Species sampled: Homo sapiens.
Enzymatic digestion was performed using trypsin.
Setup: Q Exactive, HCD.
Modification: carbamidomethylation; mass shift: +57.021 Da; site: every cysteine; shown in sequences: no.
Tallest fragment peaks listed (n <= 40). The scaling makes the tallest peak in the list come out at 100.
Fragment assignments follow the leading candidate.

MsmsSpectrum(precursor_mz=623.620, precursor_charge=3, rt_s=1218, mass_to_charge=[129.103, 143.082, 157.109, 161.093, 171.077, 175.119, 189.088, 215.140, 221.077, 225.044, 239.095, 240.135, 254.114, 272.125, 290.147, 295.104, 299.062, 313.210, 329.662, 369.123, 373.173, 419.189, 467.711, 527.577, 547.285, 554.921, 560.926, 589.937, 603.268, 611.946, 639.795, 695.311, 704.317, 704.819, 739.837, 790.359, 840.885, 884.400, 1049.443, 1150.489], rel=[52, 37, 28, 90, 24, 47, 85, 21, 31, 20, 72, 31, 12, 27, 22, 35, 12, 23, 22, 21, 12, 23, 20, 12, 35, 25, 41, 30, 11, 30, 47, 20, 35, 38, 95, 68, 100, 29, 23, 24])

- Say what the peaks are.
  y1+	175.12
y2+	290.15
y3+	419.19
y4+	547.29
y7++	467.71
y8+	1049.44
y9+	1150.49
y10++	639.80
y11++	704.32
y12++	739.84
y14++	840.89
y14+++	560.93
y15++	884.40
y15+++	589.94
b2+	189.09
b14++	790.36
y1-H2O+	157.11
y5-H2O++	329.66
y11-H2O++	695.31
b2-H2O+	171.08
b3-H2O+	272.13
b4-H2O+	373.17
a2+	161.09
y11++ isotope	704.82

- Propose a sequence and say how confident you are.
  1. TSTTAEKTDEEEKEDR - 0.99